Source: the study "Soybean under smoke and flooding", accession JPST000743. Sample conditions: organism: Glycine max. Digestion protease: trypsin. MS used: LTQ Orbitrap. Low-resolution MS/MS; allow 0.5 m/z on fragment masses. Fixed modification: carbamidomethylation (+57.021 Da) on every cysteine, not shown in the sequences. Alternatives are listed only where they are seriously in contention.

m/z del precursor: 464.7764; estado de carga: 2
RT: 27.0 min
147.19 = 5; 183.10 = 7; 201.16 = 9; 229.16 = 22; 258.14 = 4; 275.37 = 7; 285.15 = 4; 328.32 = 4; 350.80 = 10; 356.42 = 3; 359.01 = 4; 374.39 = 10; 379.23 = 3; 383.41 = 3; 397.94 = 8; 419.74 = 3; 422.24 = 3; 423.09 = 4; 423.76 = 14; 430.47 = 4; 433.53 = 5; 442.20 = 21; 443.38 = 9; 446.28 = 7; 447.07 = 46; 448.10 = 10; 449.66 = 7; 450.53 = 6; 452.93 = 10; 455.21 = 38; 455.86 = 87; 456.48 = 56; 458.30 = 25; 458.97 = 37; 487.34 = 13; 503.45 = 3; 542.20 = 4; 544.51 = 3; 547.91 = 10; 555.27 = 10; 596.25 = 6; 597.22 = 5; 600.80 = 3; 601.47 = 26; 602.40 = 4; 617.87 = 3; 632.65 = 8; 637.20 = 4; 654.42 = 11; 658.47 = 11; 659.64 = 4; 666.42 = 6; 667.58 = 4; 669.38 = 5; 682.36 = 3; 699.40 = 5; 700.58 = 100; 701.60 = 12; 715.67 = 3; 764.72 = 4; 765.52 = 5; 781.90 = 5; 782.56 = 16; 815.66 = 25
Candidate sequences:
  IDVNLVQK, 99%
Elemental formula: C41H73N11O13 | Theoretical neutral mass: 927.5389 Da | Precursor mass error: -0.7 ppm | Share of listed intensity explained: 49% | Backbone bonds with an ion: 7 of 7 | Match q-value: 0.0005 | Order not fixed by the main ion series: none
Ions assigned:
147.19 = 5 (y1); 183.10 = 7 (none); 201.16 = 9 (a2); 229.16 = 22 (b2); 258.14 = 4 (y2-NH3); 275.37 = 7 (y2); 285.15 = 4 (none); 328.32 = 4 (b3); 350.80 = 10 (y6++); 356.42 = 3 (none); 359.01 = 4 (none); 374.39 = 10 (y3); 379.23 = 3 (none); 383.41 = 3 (none); 397.94 = 8 (none); 419.74 = 3 (none); 422.24 = 3 (none); 423.09 = 4 (none); 423.76 = 14 (none); 430.47 = 4 (none); 433.53 = 5 (none); 442.20 = 21 (b4); 443.38 = 9 (none); 446.28 = 7 (none); 447.07 = 46 (none); 448.10 = 10 (none); 449.66 = 7 (none); 450.53 = 6 (none); 452.93 = 10 (none); 455.21 = 38 (none); 455.86 = 87 (prec-H2O++); 456.48 = 56 (none); 458.30 = 25 (none); 458.97 = 37 (none); 487.34 = 13 (y4); 503.45 = 3 (none); 542.20 = 4 (none); 544.51 = 3 (none); 547.91 = 10 (none); 555.27 = 10 (b5); 596.25 = 6 (none); 597.22 = 5 (none); 600.80 = 3 (none); 601.47 = 26 (y5); 602.40 = 4 (y5 M+1); 617.87 = 3 (none); 632.65 = 8 (none); 637.20 = 4 (none); 654.42 = 11 (b6); 658.47 = 11 (none); 659.64 = 4 (none); 666.42 = 6 (none); 667.58 = 4 (none); 669.38 = 5 (none); 682.36 = 3 (none); 699.40 = 5 (none); 700.58 = 100 (y6); 701.60 = 12 (y6 M+1); 715.67 = 3 (none); 764.72 = 4 (none); 765.52 = 5 (b7-NH3); 781.90 = 5 (none); 782.56 = 16 (b7); 815.66 = 25 (y7)